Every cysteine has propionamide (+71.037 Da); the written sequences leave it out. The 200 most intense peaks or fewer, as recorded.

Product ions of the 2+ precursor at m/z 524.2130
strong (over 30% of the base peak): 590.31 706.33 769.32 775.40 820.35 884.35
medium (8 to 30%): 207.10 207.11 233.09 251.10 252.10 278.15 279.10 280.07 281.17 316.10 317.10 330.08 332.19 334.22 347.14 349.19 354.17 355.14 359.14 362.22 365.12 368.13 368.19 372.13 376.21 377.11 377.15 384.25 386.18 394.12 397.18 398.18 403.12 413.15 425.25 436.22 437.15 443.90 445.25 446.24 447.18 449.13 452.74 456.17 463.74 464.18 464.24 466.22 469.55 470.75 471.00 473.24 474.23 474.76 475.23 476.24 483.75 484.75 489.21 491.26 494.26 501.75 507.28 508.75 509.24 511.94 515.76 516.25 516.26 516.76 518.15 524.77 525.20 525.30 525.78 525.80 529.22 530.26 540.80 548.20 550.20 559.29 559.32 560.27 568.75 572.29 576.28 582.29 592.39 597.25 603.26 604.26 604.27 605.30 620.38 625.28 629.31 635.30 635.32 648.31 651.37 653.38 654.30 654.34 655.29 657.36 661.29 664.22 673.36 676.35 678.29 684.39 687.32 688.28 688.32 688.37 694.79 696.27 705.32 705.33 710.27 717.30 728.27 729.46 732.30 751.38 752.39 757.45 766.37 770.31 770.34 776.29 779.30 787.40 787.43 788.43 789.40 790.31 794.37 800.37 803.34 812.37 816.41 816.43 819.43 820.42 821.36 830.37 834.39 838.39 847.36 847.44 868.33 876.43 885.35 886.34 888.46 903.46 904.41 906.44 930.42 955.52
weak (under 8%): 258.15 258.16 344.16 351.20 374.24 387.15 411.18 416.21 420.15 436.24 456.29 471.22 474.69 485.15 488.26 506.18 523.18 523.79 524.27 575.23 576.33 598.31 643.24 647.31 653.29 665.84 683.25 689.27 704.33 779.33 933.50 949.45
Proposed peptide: YDDM(ox)ASAMK
Match confidence: 0.65
Also possible: YDDM(diox)AAAMK (confidence 0.05)
The fragments do not clearly separate these candidates.
Precursor neutral mass: 1046.411 Da
Ions assigned, taking the likeliest candidate:
  278.15 y2
  349.19 y3
  436.22 y4
  654.30 y6
  769.32 y7
  884.35 y8
  279.10 b2
  394.12 b3
  820.35 y8-CH4SO
  548.20 b5-CH4SO
  251.10 a2
  821.36 y8-CH4SO isotope
  885.35 y8 isotope

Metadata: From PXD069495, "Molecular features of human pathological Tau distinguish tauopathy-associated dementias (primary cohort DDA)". The sample was taken from Homo sapiens. Recorded for this sample: material: cerebral cortex; clinical group: Alzheimer disease; extract: sarkosyl-insoluble fraction. The digestion used trypsin. The mass spectrometer was timsTOF Pro.